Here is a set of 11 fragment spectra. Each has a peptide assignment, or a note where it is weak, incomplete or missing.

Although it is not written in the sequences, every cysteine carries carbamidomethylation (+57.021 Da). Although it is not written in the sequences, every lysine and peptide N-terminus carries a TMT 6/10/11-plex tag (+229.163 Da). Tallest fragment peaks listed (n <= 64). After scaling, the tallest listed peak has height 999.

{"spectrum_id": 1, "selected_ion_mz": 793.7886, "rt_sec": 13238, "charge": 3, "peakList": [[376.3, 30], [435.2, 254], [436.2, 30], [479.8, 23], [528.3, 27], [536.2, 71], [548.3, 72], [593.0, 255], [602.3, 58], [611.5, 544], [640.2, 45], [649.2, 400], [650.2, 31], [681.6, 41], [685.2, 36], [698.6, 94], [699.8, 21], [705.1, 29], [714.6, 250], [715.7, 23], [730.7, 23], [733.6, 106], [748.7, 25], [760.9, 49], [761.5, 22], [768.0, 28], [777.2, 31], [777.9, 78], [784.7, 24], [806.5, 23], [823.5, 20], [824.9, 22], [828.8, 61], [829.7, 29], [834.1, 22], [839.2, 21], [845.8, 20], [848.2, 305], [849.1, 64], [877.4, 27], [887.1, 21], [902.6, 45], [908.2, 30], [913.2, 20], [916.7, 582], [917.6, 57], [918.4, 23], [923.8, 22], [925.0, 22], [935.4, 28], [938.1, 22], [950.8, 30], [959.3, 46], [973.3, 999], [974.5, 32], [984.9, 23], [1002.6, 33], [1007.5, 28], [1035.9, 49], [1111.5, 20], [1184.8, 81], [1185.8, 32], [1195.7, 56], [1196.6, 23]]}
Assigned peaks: y4 435.2; y5 +L 548.3; y10 1195.7; b7 1184.8; b7^2 593.0; b11^2 848.2; b12^2 +H 916.7; b12^3 611.5; b13^2 +L 973.3; b13^3 649.2; b15^3 +PV 714.6; b16^3 +G 733.6; b9^2 or y16^3 698.6; y4 M+1 436.2; b7 M+1 1185.8; y10 M+1 1196.6
Assignment: GKENALLPNWLHLPVGY
How sure: firm
Share of listed intensity explained: 72%
Protein match: Fumarylacetoacetase (Fah, P25093)

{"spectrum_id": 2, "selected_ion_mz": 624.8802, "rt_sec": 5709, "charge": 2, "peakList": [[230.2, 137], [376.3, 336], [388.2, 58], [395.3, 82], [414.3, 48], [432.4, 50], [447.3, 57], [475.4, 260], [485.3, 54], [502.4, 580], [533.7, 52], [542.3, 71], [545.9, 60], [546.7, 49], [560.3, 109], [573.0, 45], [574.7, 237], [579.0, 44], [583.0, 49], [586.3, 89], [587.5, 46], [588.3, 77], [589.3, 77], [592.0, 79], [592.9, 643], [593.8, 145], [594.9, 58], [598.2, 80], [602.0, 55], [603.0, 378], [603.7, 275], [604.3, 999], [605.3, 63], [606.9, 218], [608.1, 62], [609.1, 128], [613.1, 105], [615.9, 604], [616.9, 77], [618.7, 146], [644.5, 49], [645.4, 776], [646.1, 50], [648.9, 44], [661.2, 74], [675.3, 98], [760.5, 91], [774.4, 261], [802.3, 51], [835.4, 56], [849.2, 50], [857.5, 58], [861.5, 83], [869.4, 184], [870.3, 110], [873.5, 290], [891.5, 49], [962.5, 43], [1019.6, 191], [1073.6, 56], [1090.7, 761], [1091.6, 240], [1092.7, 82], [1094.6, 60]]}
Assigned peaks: y1 +K 376.3; y2 +V 475.4; y4 +AV 645.4; y5 +D 760.5; y6 +T 861.5; y7 +T 962.5; b2 +GT 388.2; b4 +TD 604.3; b5 +A 675.3; b6 +V 774.4; b7 +V 873.5; b4-H2O 586.3; p-H2O^2 615.9; b4 M+1 605.3
Assignment: GTTDAVVK
How sure: firm
Share of listed intensity explained: 38%

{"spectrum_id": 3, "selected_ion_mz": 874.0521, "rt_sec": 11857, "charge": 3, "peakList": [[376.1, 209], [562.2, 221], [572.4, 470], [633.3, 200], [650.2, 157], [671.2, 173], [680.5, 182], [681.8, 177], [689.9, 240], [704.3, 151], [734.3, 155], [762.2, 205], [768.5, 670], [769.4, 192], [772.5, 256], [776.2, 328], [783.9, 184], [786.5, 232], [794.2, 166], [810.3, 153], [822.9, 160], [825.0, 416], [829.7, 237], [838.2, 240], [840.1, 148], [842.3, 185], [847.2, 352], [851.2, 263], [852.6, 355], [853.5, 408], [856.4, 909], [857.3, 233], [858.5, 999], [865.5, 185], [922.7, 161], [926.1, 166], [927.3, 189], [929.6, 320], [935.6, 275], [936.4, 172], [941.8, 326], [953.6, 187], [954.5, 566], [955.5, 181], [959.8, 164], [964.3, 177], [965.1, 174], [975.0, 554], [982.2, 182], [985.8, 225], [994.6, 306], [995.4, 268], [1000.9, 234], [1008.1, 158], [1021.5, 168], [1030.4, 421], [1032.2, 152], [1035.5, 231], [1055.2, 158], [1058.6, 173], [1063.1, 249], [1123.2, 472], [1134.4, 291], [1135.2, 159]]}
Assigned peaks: y4 376.1; y6 +GE 562.2; y7 +A 633.3; y8 +E 762.2; y12 1134.4; b3 +DNL 572.4; b5 +T[-18.0106]L 768.5; b6 +W 954.5; b12^2 772.5; b16^2 994.6; b17^2 +A 1030.4; b18^2 +G 1058.6; b19^2 +E 1123.2; b5 M+1 769.4; b6 M+1 955.5
Assignment: DNLT[-18.0106]LWTSDTQGDEAEAGEGGEN
How sure: speculative
Other possibilities: DNLTLWTSD[-18.0106]TQGDEAEAGEGGEN, speculative; DNLTLWTS[-18.0106]DTQGDEAEAGEGGEN, speculative
These differ only in where the modification sits.

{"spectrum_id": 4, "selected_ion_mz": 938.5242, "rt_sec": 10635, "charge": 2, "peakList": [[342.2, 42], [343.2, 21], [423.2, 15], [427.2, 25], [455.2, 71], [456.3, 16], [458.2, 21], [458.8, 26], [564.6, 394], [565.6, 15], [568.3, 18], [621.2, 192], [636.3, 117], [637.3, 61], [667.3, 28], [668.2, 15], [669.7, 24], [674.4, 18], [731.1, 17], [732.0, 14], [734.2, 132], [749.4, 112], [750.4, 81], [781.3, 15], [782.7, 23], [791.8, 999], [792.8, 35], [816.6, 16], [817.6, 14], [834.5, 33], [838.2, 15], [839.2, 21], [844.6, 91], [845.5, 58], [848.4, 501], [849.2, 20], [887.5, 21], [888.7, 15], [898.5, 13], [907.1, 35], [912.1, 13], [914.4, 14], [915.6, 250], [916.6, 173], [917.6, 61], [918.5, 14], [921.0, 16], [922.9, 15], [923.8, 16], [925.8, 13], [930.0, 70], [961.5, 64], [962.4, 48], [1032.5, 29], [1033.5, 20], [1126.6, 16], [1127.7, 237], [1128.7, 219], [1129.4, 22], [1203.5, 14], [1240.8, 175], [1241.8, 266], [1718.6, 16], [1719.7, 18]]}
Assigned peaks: y5 636.3; y6 +L 749.4; y8 +PD 961.5; y9 +A 1032.5; b2 +SK 674.4; b4 +GL 844.6; b5 +A 915.6; b7 +PD 1127.7; b7^2 564.6; b8 +L 1240.8; b8^2 621.2; b10^2 +PE 734.2; b11^2 +D 791.8; b12^2 +L 848.4; a5 887.5; y5 M+1 637.3; b4 M+1 845.5; b5 M+1 916.6; y8 M+1 962.4; y9 M+1 1033.5
Assignment: SKGLAPDLPEDLY
How sure: firm
Share of listed intensity explained: 71%

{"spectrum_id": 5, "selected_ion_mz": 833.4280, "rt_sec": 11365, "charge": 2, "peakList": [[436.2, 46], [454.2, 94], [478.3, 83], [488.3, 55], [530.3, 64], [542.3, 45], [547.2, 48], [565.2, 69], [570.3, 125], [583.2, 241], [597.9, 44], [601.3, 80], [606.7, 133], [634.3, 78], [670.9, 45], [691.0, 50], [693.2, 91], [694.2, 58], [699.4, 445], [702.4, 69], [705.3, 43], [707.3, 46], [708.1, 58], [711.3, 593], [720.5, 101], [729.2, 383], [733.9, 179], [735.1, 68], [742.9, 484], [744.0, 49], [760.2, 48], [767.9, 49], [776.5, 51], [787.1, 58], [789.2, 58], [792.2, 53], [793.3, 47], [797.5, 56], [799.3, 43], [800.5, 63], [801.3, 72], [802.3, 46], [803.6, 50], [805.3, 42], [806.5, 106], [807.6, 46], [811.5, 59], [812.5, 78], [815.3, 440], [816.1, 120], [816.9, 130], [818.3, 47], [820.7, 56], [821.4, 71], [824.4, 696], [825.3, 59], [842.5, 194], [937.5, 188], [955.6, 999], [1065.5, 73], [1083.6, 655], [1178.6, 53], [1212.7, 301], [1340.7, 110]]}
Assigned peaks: y4 454.2; y5 +E 583.2; y6 +Q 711.3; y8 +LL 937.5; y10 +LQ 1178.6; b2 +EE 488.3; b3 +L 601.3; b4 +Q 729.2; b5 +L 842.5; b6 +L 955.6; b7 +Q 1083.6; b8 +E 1212.7; b9 +Q 1340.7; y4-H2O 436.2; y5-H2O 565.2; y6-H2O 693.2; y7-H2O 806.5; y7-H2O M+1 807.6
Assignment: EELQLLQEQGSY
How sure: firm
Share of listed intensity explained: 47%
Protein match: 26S proteasome regulatory subunit 8 (Psmc5, P62198)

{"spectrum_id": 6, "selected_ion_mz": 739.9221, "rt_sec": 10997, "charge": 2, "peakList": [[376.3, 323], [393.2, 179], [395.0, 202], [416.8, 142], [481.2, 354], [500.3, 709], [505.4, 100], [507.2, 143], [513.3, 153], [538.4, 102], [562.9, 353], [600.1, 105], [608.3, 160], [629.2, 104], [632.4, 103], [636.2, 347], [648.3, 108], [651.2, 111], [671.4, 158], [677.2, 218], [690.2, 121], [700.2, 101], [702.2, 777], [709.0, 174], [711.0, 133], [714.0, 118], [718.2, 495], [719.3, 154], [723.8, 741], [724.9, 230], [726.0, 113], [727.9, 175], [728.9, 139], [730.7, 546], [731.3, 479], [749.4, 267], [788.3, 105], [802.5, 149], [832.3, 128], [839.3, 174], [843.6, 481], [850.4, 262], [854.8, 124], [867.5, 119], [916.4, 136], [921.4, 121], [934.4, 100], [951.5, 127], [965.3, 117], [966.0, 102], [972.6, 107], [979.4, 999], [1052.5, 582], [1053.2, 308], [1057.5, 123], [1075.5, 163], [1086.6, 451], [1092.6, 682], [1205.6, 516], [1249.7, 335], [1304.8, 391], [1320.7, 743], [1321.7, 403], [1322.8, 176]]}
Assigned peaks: y4 500.3; y7 +LTE 843.6; y8 +E 972.6; y9 +N 1086.6; b1 +Y 393.2; b2 +N 507.2; b3 +E 636.2; b4 +L 749.4; b5 +T 850.4; b6 +E 979.4; b7 +I 1092.6; b8 +L 1205.6; b9 +V 1304.8; b5-H2O 832.3; b7-NH3 1075.5; a3 608.3; a6 951.5; p-H2O^2 730.7
Assignment: YNELTEILVR
How sure: firm
Share of listed intensity explained: 39%
Protein match: Programmed cell death 6-interacting protein (Pdcd6ip, Q9QZA2)

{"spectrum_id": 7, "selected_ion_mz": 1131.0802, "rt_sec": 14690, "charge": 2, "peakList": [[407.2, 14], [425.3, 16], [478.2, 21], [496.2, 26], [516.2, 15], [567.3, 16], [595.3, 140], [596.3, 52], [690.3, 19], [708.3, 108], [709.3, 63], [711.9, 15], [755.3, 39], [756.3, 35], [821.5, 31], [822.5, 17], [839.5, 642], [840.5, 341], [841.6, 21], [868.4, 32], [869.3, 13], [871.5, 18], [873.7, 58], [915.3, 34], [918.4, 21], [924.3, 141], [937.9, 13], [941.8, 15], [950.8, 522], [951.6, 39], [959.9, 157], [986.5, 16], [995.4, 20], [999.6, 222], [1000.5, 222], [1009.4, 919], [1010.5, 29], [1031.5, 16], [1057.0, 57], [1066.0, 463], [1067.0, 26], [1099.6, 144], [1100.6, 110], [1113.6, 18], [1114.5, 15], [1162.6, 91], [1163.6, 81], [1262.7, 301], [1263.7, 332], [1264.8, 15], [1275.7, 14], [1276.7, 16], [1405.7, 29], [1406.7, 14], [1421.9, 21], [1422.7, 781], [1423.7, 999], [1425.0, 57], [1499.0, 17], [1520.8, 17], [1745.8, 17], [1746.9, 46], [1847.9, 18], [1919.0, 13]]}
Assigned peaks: y8 839.5; y9 +C 999.6; y10 +Y 1162.6; b6 871.5; b7 +D 986.5; b8 +I 1099.6; b9 +Y 1262.7; b10 +C 1422.7; b13 +PPE 1745.8; y8-H2O 821.5; b10-NH3 1405.7; y8-H2O M+1 822.5; y8 M+1 840.5; b8 M+1 1100.6; y10 M+1 1163.6; b10-NH3 M+1 1406.7
Assignment: EGILNDDIYCPPETAVLL
How sure: good
Share of listed intensity explained: 36%
Protein match: Moesin (Msn, O35763)

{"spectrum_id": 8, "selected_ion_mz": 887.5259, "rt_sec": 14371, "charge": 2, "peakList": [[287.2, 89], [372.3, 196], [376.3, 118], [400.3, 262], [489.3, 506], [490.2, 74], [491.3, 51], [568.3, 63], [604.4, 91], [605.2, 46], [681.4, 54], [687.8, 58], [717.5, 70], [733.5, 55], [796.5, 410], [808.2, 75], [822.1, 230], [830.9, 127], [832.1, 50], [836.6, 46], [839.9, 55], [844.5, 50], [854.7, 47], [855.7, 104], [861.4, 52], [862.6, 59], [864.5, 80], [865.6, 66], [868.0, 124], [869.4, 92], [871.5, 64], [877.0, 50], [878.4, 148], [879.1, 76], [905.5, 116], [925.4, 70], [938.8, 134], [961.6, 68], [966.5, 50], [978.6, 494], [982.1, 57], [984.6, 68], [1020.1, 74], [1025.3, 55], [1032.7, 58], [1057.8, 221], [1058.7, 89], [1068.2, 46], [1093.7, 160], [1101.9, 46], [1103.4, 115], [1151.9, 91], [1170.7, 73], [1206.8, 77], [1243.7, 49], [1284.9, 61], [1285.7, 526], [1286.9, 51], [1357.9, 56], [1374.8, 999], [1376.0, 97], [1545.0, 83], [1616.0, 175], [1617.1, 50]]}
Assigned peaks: y2 +KL 489.3; y3 +D 604.4; y4 +L 717.5; y5 +F 864.5; y6 +N 978.6; y7 +D 1093.7; y8 +L 1206.8; y10 +PA 1374.8; b1 +G 287.2; b2 +I 400.3; b4 +PA 568.3; b5 +L 681.4; b6 +D 796.5; b8 +NF 1057.8; b9 +L 1170.7; b10 +D 1285.7; b11^2 +K 822.1; y6-NH3 961.6; y10-NH3 1357.9; a2 372.3; p-H2O^2 878.4; y2 M+1 490.2; y3 M+1 605.2; b8 M+1 1058.7; b10 M+1 1286.9; y10 M+1 1376.0
Assignment: GIPALDNFLDKL
How sure: firm
Share of listed intensity explained: 65%

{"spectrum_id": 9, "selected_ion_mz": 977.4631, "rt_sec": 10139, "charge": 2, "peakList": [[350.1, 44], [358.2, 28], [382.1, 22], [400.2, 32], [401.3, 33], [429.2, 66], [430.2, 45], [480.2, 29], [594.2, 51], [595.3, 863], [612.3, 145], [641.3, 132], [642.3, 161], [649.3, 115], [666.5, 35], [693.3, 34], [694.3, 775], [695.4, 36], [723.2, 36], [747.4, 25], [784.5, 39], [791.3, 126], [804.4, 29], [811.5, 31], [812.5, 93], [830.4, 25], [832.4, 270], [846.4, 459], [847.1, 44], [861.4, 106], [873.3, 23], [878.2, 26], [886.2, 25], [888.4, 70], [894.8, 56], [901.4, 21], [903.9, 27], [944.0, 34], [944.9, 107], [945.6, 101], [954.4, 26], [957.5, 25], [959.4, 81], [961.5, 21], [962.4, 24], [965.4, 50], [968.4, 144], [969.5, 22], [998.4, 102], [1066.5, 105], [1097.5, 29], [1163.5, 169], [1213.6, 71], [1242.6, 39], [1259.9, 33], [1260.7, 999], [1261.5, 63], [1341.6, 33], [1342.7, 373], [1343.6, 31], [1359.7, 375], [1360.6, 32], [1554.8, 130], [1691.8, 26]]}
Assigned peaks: y3 +HPF 400.2; y5 +PD 612.3; y9 1066.5; y10 +P 1163.5; y11 +P 1260.7; y12 +V 1359.7; b2 +SY 480.2; b3 +D 595.3; b4 +V 694.3; b5 +P 791.3; b6 +P 888.4; b9 +PPM 1213.6; b10 +E 1342.7; b12 +PD 1554.8; b13 +H 1691.8; b13^2 846.4; y3-H2O 382.1; y5-H2O 594.2; y6-H2O 723.2; y11-H2O 1242.6; y12-H2O 1341.6; a4 666.5; a7 957.5; p-H2O^2 968.4; b4 M+1 695.4; y11 M+1 1261.5; b10 M+1 1343.6; y12 M+1 1360.6
Assignment: SYDVPPPPMEPDHPF
How sure: firm
Share of listed intensity explained: 71%
Protein match: Phosphoglycerate mutase 1 (Pgam1, P25113)

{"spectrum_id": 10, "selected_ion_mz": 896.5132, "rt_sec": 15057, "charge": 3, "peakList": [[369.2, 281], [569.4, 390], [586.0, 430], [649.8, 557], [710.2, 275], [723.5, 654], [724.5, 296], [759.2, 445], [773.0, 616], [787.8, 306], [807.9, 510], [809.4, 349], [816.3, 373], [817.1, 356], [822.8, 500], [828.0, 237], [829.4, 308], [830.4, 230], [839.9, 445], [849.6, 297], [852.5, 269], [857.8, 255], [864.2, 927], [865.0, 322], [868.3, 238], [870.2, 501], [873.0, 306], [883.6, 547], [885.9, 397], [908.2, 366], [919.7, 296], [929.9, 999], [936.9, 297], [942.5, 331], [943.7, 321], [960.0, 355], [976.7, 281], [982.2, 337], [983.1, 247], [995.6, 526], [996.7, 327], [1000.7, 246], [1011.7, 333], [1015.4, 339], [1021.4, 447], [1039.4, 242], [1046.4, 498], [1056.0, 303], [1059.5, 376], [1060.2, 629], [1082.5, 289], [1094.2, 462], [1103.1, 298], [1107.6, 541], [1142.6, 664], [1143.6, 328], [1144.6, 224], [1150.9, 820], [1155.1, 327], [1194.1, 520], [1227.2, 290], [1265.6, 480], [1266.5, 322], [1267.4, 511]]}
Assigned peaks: y3 +PPR 369.2; y5 +SI 569.4; y7 +ME 829.4; y8 +L 942.5; y10 +SI 1142.6; y13^2 +QFV 759.2; y19^2 1194.1; b7^2 586.0; b9^2 +QF 723.5; b10^2 +V 773.0; b11^2 +S 816.3; b12^2 +I 873.0; b13^2 +L 929.9; b14^2 +M 995.6; b15^2 +E 1059.5; b16^2 +S 1103.1; y10 M+1 1143.6
Assignment: AAAQKLEQFVSILMESIPPR isolated at M+1
How sure: good
Share of listed intensity explained: 30%
Protein match: Purine nucleoside phosphorylase (Pnp, P85973)

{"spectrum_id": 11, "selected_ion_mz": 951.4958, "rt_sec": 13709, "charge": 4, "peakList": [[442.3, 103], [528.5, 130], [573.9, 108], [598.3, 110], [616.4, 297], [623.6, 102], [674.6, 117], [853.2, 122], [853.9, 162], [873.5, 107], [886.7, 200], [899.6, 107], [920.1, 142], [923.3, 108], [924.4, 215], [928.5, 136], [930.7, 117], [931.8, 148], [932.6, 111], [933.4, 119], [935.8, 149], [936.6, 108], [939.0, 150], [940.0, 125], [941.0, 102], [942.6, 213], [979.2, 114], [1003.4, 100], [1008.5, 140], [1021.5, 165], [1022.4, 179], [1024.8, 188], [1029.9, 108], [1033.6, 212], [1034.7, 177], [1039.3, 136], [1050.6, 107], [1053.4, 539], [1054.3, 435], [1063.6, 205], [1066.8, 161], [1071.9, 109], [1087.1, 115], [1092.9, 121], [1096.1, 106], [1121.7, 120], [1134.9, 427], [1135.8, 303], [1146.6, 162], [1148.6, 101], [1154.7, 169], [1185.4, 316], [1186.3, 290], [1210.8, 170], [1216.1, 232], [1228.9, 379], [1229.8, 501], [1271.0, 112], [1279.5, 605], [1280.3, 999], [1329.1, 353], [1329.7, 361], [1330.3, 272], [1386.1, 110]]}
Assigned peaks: y14^2 931.8; y16^2 +GW 1053.4; y17^2 +Y 1134.9; y18^2 +T 1185.4; y19^2 +S 1228.9; y20^2 +T 1279.5; y21^2 +V 1329.1; b2 +LV 442.3; b4 +SS 616.4; b6 +PC 873.5; b7 +C 1033.6; b8 +I 1146.6; b16^2 1021.5; b4-H2O 598.3; b7 M+1 1034.7
Assignment: LVSSPCCIVTSTYGWTANMERIMKAQALR isolated at M+1
How sure: good
Share of listed intensity explained: 32%

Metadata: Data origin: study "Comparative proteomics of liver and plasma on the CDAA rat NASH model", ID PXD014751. Material from Rattus norvegicus was analysed. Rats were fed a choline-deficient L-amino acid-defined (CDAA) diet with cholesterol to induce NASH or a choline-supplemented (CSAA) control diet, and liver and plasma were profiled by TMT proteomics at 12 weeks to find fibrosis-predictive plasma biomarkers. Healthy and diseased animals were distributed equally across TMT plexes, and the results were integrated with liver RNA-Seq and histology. Digest: trypsin. MS2 spectra: CID, acquired on Orbitrap Fusion Lumos. MS2 resolution: low (0.5 m/z tolerance).